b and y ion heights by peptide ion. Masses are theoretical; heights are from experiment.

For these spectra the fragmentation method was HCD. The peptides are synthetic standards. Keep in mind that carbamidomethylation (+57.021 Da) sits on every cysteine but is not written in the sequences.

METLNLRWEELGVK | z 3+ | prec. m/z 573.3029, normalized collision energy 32
147.113 23 y1
246.181 7 y2
261.090 23 b2
303.203 12 y3
362.138 4 b3
416.287 12 y4
508.780 2 y8²⁺
545.329 4 y5
565.322 5 y9²⁺
622.343 14 y10²⁺
674.372 3 y6
678.885 19 y11²⁺
729.409 100 y12²⁺
793.930 60 y13²⁺
860.451 4 y7
1016.552 1 y8
1044.530 1 b8
1129.636 1 y9
1243.679 2 y10

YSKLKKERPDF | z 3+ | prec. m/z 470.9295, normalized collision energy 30
166.086 9 y1
251.103 5 b2
374.739 5 b6²⁺
396.206 5 y6²⁺
460.253 4 y7²⁺
516.795 11 y8²⁺
517.311 9 b8²⁺
580.843 37 y9²⁺
623.351 8 b10²⁺
624.359 100 y10²⁺
663.310 18 y5
791.405 13 y6
919.500 6 y7
1032.584 4 y8

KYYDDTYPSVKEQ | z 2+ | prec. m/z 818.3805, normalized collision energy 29
147.076 15 y1
276.119 15 y2
292.166 21 b2
404.214 76 y3
455.229 12 b3
503.282 12 y4
570.256 18 b4
590.314 9 y5
685.283 24 b5
687.367 100 y6
745.346 76 b12²⁺
754.333 6 y12²⁺
786.330 12 b6
850.430 15 y7
949.394 61 b7
951.478 15 y8
1046.447 3 b8
1066.505 15 y9
1133.479 12 b9
1181.532 12 y10
1232.547 36 b10
1344.595 18 y11
1360.642 6 b11
1507.659 9 y12

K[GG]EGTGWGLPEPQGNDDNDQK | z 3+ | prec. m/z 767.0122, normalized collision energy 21
147.113 1 y1
275.171 3 y2
372.188 2 b2
415.693 1 b7²⁺
472.235 5 b8²⁺
504.241 2 y4
520.762 3 b9²⁺
530.257 1 b4
565.739 88 y10²⁺
585.283 8 b10²⁺
619.268 1 y5
633.809 1 b11²⁺
678.787 100 y12²⁺
697.839 4 b12²⁺
726.349 1 b13²⁺
734.295 1 y6
735.329 4 y13²⁺
763.840 6 y14²⁺
773.358 7 b6
783.371 1 b14²⁺
830.379 15 b7
848.338 2 y7
856.879 2 y15²⁺
885.390 1 y16²⁺
905.360 13 y8
943.463 66 b8
1012.933 2 b18²⁺
1033.418 2 y9
1130.471 31 y10
1169.559 29 b10
1259.513 3 y11
1356.566 14 y12

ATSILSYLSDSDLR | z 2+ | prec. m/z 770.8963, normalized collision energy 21
173.092 5 b2
175.119 4 y1
260.124 6 b3
288.203 12 y2
373.208 31 b4
403.230 5 y3
486.292 28 b5
490.262 10 y4
573.324 12 b6
584.796 4 y10²⁺
605.289 30 y5
641.338 6 y11²⁺
684.854 9 y12²⁺
692.321 76 y6
735.378 2 y13²⁺
736.388 10 b7
805.405 61 y7
849.472 10 b8
936.504 4 b9
968.468 45 y8
1051.531 2 b10
1055.500 100 y9
1138.563 1 b11
1168.584 50 y10
1253.590 2 b12
1281.668 3 y11
1368.701 5 y12

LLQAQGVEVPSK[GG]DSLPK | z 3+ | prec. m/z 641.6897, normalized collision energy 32
147.113 4 y1
227.175 13 b2
244.166 31 y2
355.234 7 b3
426.271 4 b4
444.282 5 y4
493.269 54 y8²⁺
542.803 4 y9²⁺
554.330 4 b5
559.309 5 y5
611.351 2 b6
685.370 2 y12²⁺
710.420 4 b7
740.394 3 b13²⁺
784.918 4 y14²⁺
801.446 4 y6
839.462 6 b8
840.452 8 b15²⁺
888.479 13 y7
938.531 1 b9
985.531 100 y8
1084.600 13 y9
1213.642 18 y10
1312.711 2 y11
1369.732 7 y12